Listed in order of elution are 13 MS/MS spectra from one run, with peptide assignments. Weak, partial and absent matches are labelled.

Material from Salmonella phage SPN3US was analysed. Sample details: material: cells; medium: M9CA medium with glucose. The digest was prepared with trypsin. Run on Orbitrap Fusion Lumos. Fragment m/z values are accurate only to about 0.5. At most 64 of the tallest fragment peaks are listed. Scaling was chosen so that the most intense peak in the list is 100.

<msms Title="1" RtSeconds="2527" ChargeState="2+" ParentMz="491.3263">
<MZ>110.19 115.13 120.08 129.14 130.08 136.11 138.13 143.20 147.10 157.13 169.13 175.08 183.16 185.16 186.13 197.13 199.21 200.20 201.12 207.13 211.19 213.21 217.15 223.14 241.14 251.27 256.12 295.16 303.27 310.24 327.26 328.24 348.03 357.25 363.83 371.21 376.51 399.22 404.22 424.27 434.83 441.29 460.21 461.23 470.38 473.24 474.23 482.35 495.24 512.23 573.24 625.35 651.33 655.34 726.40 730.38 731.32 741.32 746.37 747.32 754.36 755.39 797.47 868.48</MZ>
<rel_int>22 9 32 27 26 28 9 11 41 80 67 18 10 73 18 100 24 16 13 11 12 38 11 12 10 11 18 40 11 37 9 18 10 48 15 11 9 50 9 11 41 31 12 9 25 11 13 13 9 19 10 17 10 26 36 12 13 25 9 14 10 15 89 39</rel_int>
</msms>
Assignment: LAAAK(cam)LPIK
Probability: 0.90
Other contenders: none close
Calculated monoisotopic mass: 980.6383 Da | Stretches of unproven order: P7-I8
Fragment ions: y1 147.10, a2 157.13, b2 185.16, b3 256.12, b4 327.26, y5 2+ 328.24, y3 357.25, y6 2+ 363.83, y7 2+ 399.22, y8 2+ 434.83, y4 470.38, prec-H2O 2+ 482.35, b5-NH3 495.24, b5 512.23, b6 625.35, y5 655.34, y6 726.40, y7 797.47, y8 868.48

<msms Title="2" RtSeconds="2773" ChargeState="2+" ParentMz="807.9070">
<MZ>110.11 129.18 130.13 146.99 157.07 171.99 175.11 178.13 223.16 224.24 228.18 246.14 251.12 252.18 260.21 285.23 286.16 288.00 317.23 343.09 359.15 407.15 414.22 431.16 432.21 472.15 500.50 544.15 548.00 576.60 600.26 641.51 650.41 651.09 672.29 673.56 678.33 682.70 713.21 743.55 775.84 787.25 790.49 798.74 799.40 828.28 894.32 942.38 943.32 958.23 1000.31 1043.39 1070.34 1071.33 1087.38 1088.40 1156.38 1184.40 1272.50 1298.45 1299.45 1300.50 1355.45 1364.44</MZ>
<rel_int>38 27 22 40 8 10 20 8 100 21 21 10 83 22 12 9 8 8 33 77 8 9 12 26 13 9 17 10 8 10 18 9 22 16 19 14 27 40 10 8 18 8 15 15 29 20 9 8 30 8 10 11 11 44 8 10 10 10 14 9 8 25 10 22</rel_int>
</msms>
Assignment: RAN(deam)GAEIDDGAINGIK
Probability: 0.98
Other contenders: none close
Calculated monoisotopic mass: 1613.8009 Da | Stretches of unproven order: R1-A2, G4-E6
Fragment ions: y1 146.99, b2 228.18, y2 260.21, y3 317.23, b3 343.09, y4 431.16, b9 2+ 472.15, y5 544.15, b6 600.26, y7 672.29, b14 2+ 678.33, b7 713.21, y8 787.25, prec-H2O 2+ 798.74, b8 828.28, b9 943.32, b10 1000.31, a11 1043.39, b11 1071.33, b12 1184.40, y13 1272.50, b13 1298.45, b13 iso1 1299.45, b14 1355.45

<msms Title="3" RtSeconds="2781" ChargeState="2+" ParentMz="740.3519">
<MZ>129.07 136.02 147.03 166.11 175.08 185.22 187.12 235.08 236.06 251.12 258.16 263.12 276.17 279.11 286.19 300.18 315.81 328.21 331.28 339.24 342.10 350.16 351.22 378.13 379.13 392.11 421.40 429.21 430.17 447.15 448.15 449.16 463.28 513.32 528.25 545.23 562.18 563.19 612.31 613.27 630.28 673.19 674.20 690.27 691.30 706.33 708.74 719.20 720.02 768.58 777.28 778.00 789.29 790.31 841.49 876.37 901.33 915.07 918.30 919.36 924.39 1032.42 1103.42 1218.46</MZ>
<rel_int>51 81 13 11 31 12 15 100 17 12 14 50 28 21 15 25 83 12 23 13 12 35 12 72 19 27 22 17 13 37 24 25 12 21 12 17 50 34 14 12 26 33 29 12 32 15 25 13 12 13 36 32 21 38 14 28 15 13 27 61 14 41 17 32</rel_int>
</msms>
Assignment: VYDALEVQN(deam)GNEK
Probability: 0.98
Other contenders: none close
Calculated monoisotopic mass: 1478.6889 Da | Stretches of unproven order: V1-Y2, L5-E6, Q8-N9, G10-N11
Fragment ions: y1-H2O 129.07, Imm-Y 136.02, y1 147.03, a2 235.08, y2-H2O 258.16, b2 263.12, y2 276.17, a3 350.16, b3 378.13, b3 iso1 379.13, y4-H2O 429.21, y4 447.15, b4 449.16, y5-NH3 or b5-NH3 545.23, y5 or b5 562.18, y6-NH3 or b6-H2O 673.19, y6 690.27, b6 691.30, y7 789.29, b7 790.31, b8-NH3 or y8-NH3 901.33, y8 or b8 918.30

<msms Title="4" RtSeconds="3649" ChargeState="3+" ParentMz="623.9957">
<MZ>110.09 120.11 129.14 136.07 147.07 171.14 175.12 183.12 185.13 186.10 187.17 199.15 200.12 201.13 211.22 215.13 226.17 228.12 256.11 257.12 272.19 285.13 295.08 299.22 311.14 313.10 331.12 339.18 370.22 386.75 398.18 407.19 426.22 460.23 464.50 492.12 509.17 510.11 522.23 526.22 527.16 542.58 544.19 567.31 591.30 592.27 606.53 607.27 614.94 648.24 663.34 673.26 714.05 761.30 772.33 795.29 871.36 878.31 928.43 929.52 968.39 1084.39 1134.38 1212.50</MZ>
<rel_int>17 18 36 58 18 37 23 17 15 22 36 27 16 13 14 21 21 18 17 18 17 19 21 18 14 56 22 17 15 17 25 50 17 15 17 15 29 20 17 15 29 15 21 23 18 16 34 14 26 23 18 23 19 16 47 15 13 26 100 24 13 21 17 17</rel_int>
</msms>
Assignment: ESNLTLGAGVGVVEHPYK
Probability: 0.99
Other contenders: none close
Calculated monoisotopic mass: 1868.9632 Da | Stretches of unproven order: E1-N3, G7-A8, G9-V10, P16-Y17
Fragment ions: Imm-H 110.09, y1-H2O 129.14, Imm-Y 136.07, y1 147.07, b3-H2O 313.10, b3 331.12, y6 2+ 386.75, y3 407.19, b4-H2O 426.22, y4-H2O 526.22, b5-H2O or y4-NH3 527.16, y4 544.19, y12 2+ 606.53, y13 2+ 663.34, y5 673.26, y14 2+ 714.05, y6 772.33, y7 871.36, y8 928.43, y8 iso1 929.52, y10 1084.39, y12 1212.50

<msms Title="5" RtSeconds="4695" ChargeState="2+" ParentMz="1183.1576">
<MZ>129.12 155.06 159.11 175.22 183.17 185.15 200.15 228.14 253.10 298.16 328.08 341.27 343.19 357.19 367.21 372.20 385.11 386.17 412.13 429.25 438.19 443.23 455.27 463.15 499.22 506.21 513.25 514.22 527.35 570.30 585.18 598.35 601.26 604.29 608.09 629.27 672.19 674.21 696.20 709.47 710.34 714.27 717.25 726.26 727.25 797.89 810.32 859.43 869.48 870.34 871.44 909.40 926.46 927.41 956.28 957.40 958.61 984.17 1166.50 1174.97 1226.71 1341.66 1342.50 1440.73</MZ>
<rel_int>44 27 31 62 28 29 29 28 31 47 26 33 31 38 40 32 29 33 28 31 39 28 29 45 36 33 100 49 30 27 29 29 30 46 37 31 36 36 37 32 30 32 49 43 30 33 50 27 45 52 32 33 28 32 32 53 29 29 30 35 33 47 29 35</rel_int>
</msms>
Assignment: ALLGQN(deam)ETVVNGLVSPTGTPGLVK
Probability: 0.55
Other contenders: ALLGQ(deam)NETVVNGLVSPTGTPGLVK (0.20); ALLGQNETVVNGLVSPTGTPGLVK picked at isotope +1 (0.10)
Fragment ions (top candidate): y1-H2O 129.12, b2 185.15, y2-H2O 228.14, b3 298.16, y3-H2O 341.27, a5 455.27, y5 513.25, a6 570.30, y12 2+ 585.18, b6 598.35, b8-H2O 810.32, y9 869.48, b9-H2O 909.40, b9 927.41, y10 956.28

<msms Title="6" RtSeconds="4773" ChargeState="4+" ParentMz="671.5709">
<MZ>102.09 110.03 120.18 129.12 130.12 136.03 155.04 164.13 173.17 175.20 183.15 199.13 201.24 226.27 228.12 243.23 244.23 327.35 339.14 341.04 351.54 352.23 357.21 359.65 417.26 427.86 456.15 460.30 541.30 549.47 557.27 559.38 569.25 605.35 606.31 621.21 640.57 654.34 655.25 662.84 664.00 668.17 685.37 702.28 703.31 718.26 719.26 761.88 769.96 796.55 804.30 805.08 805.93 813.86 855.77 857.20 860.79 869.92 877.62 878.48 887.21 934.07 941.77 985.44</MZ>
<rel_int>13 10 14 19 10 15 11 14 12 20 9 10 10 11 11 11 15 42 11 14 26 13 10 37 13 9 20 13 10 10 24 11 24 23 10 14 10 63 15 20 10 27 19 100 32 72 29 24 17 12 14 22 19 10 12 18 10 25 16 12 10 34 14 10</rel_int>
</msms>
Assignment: (+26)-HYEIVFMVHPDQSEQVPGM(ox)IER
Probability: 0.70
Other contenders: (+26)-HYEIVFM(ox)VHPDQSEQVPGMIER (0.15)
Fragment ions (top candidate): Imm-H 110.03, Imm-F 120.18, Imm-Y 136.03, b1 or b2 2+ 164.13, y1 175.20, b2 327.35, y6 2+ 359.65, y3 417.26, b3 456.15, b4 569.25, y5 621.21, b10 2+ 640.57, b5 668.17, y6 718.26, y6 iso1 719.26, b12 2+ 761.88, b15 2+ 934.07

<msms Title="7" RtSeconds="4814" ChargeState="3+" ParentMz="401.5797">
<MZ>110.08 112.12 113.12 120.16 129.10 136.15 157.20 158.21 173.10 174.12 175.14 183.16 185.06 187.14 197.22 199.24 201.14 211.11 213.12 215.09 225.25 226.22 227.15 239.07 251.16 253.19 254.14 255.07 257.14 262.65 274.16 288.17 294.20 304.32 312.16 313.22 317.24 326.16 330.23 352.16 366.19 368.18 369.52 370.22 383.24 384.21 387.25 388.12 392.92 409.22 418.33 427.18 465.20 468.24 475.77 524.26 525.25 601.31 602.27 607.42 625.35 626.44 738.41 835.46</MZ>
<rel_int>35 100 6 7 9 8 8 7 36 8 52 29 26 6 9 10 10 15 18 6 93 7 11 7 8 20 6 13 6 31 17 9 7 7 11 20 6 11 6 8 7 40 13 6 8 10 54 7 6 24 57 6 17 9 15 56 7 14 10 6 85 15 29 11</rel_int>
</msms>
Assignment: (+26)-IIDPLTHLVR
Probability: 0.90
Other contenders: none close
Calculated monoisotopic mass: 1201.7183 Da | Stretches of unproven order: I1-I2
Fragment ions: Imm-H 110.08, a1 112.12, y1 175.14, a2 225.25, b2 253.19, y2-NH3 257.14, y4 2+ 262.65, y2 274.16, y5 2+ 313.22, b3 368.18, y3 387.25, y3 iso1 388.12, b7 2+ or y7-H2O 2+ 409.22, y7 2+ 418.33, b4 465.20, y8 2+ 475.77, y4 524.26, y4 iso1 525.25, y5 625.35, y5 iso1 626.44, y6 738.41, y7 835.46

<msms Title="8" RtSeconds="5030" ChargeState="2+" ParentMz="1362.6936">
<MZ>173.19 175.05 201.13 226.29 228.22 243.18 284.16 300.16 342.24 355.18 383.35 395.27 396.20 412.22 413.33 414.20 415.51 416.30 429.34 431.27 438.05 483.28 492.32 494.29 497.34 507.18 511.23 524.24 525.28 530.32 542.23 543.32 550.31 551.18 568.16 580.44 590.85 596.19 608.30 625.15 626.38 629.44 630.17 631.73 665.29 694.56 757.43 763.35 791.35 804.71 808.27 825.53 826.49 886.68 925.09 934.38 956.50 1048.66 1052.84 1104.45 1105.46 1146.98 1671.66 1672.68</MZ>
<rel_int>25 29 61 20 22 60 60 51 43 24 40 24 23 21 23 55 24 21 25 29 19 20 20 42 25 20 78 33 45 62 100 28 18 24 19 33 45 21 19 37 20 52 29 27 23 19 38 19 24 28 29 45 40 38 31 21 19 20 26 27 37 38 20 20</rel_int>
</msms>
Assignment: SLVNQPDAVGAPINAGDFAEQVDQIR
Probability: 0.90
Other contenders: none close
Calculated monoisotopic mass: 2723.3515 Da | Stretches of unproven order: S1-L2, P6-A8, V9-D17, F18-I25
Fragment ions: a2 173.19, y1 175.05, b2 201.13, b3 300.16, b4 414.20, b5-H2O 524.24, b5-NH3 525.28, b5 542.23, b5 iso1 543.32, b8-NH3 808.27, b8 825.53, y9 1105.46

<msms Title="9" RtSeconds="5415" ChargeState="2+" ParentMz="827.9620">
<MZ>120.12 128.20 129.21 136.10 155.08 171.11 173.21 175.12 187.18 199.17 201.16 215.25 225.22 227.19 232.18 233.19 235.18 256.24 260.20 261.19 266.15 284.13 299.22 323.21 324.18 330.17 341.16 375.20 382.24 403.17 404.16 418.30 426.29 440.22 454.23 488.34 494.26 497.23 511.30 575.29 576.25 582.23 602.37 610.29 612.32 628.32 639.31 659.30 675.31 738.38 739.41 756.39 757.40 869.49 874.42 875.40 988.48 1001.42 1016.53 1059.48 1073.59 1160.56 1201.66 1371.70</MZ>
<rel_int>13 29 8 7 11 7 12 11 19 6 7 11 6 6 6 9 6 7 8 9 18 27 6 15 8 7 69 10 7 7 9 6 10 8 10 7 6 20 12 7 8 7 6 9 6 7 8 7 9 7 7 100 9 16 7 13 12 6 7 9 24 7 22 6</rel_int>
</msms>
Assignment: (ac)-IQGIGAGFIPGNLDLK
Probability: 0.85
Other contenders: none close
Calculated monoisotopic mass: 1653.9090 Da | Stretches of unproven order: I1-Q2, L15-K16
Fragment ions: Imm-F 120.12, a1 128.20, a2 256.24, y2 260.20, b2-H2O 266.15, b2 284.13, b3-H2O 323.21, b3 341.16, y3 375.20, a4 426.29, b4 454.23, y4 488.34, b5-NH3 494.26, b5 511.30, b6 582.23, y5 602.37, b7 639.31, y6 659.30, y7-H2O 738.38, y7-NH3 739.41, y7 756.39, y7 iso1 757.40, y8 869.49, y9 1016.53, y10 1073.59, y12 1201.66, y14 1371.70

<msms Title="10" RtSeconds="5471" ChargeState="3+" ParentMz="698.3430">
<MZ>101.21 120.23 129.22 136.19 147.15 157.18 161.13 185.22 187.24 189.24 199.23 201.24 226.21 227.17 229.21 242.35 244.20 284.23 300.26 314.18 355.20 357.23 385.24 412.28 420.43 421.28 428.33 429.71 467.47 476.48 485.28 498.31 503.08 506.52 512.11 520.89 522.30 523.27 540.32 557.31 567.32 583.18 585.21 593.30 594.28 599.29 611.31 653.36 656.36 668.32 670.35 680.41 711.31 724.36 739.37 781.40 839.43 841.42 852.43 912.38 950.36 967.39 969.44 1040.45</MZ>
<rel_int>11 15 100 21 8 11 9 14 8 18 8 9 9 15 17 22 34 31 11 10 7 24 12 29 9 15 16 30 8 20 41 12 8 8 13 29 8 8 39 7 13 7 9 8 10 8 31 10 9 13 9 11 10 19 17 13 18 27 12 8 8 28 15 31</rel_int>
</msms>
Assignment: SM(ox)KVLGC(cam)YPSENVVPVEPA picked at isotope +1
Probability: 0.35
Other contenders: DDLAAALM(ox)DGHQQKLWHK (0.30)
Fragment ions (top candidate): Imm-Y 136.19, y2 187.24, y5 512.11, b5-H2O 557.31, y6-H2O 593.30, y6 611.31, b15 2+ 839.43, y10 1040.45

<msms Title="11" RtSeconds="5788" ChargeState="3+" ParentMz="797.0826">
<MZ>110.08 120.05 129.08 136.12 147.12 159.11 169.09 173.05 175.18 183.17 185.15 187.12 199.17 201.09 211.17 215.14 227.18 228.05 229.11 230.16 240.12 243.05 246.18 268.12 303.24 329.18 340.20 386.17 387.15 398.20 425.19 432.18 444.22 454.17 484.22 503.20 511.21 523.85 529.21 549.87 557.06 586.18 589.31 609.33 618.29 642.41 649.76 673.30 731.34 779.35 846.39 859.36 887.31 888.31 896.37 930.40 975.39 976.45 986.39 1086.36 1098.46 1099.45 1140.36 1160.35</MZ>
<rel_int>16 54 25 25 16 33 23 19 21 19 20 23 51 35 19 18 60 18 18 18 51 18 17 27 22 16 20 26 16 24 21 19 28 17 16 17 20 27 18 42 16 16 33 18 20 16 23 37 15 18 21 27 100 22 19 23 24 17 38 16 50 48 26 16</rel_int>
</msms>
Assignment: MNTISILSTTDLPAAWQIEQR picked at isotope +1
Probability: 0.90
Other contenders: none close
Calculated monoisotopic mass: 2387.2155 Da | Stretches of unproven order: M1-N2, T3-D11, P13-A14, Q17-I18
Fragment ions: Imm-W 159.11, y1 175.18, b2 246.18, y2 303.24, y3 432.18, b5-H2O 529.21, y9 2+ 549.87, b11 2+ 589.31, y5 673.30, y6 859.36, y7 930.40, y9 1098.46

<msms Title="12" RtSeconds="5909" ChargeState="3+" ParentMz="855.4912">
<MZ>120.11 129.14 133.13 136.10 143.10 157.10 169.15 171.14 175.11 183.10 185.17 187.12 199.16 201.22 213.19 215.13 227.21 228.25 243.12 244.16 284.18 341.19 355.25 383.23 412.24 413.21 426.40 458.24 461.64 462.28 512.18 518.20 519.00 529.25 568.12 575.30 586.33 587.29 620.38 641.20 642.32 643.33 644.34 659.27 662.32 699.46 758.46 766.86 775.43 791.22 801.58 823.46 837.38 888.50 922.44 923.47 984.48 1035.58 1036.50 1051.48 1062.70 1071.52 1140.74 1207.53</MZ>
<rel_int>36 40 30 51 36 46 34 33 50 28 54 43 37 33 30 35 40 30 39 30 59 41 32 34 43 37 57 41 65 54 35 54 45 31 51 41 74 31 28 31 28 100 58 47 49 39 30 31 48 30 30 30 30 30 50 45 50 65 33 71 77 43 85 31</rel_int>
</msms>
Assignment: AAQRPLTIALVAGETSGDILGAGLIR picked at isotope +1
Probability: 0.99
Other contenders: none close
Calculated monoisotopic mass: 2562.4493 Da | Stretches of unproven order: Q3-I8, V11-T15, G17-I19, G23-I25
Fragment ions: b2 143.10, y1-H2O 157.10, y1 175.11, a3 243.12, y3-H2O 383.23, b8 2+ 426.40, y4 458.24, y5 529.25, y6 586.33, y6 iso1 587.29, b6-NH3 620.38, y7 699.46, a8 823.46, b9 922.44, y10 984.48, b10 1035.58, b10 iso1 1036.50, y11 1071.52

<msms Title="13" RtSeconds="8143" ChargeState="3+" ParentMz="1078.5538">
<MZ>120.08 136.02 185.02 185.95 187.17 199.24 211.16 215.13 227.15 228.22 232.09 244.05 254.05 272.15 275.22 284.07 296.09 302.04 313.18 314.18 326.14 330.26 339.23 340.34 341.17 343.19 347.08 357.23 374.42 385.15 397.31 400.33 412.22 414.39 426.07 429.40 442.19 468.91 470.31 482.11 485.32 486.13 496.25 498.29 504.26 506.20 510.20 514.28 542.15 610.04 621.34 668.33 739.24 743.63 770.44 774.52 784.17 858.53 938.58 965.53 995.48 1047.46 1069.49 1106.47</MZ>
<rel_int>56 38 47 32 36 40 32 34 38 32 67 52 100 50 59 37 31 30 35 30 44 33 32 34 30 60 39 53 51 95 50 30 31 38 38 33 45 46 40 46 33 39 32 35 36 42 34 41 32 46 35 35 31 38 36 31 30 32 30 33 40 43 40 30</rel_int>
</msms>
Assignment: GTIIIFGDGAGAAVLSASEEPGIISTHLHADGR picked at isotope +1
Probability: 0.85
Other contenders: none close
Calculated monoisotopic mass: 3231.6524 Da | Stretches of unproven order: G1-I3, F6-V14, S16-I23, I24-H27, L28-A30, G32-R33
Fragment ions: Imm-F 120.08, y2 232.09, a3 244.05, b3 272.15, y3 347.08, b4 385.15, b5 498.29, y6 668.33, y18 2+ 938.58, y19 2+ 995.48, y10 1106.47